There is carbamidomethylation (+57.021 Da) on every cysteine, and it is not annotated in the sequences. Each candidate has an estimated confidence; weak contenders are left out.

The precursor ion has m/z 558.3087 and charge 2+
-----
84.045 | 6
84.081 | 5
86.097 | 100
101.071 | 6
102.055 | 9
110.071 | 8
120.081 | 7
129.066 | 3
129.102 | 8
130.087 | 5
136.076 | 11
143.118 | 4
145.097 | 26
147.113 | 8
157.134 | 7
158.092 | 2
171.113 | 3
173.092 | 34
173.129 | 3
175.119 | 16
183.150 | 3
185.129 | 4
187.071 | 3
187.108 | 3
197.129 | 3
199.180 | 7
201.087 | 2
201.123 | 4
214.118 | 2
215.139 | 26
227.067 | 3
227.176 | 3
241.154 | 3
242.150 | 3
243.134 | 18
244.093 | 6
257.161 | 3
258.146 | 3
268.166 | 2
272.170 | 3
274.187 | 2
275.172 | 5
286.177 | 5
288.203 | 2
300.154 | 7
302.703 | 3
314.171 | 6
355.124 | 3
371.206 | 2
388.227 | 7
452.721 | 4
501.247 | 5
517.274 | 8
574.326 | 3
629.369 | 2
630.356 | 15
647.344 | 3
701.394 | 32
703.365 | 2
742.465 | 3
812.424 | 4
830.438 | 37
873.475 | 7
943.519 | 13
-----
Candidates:
1. TAIEALENVR: firm, 99%
Modified residues: none
Elemental formula: C47H82N14O17
Precursor mass error: +4.1 ppm
Matched intensity: 72%
Bond coverage: 8 of 9
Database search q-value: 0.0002
From protein: p-GlycoProtein related (pgp-6, Q22656)
Position in protein: 878-887
Protein's organism: Caenorhabditis elegans
Precursor neutral mass: 1114.603 Da
Order taken from the database: T1-A2
Peaks accounted for: y1+ = 175.119; y2+ = 274.187; y3+ = 388.227; y4+ = 517.274; y5+ = 630.356; y6+ = 701.394; y7+ = 830.438; y8+ = 943.519; b2+ = 173.092; b3+ = 286.177; y1-NH3+ = 158.092; y2-NH3+ = 257.161; y3-NH3+ = 371.206; y7-H2O+ = 812.424; b3-H2O+ = 268.166; a2+ = 145.097; internal-AI-CO = 157.134; internal-AI = 185.129; internal-EA = 201.087; internal-NV = 214.118; internal-IE-CO = 215.139; internal-IE = 243.134; internal-EN = 244.093; internal-AIE = 314.171; immonium E-H2O = 84.045; immonium L/I = 86.097; immonium E = 102.055

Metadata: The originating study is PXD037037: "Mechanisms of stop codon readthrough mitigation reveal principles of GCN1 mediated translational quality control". Species listed for the study: Caenorhabditis elegans and Homo sapiens. Peptides were generated by digestion with trypsin. The measurements used Q Exactive HF as the mass spectrometer and HCD for fragmentation.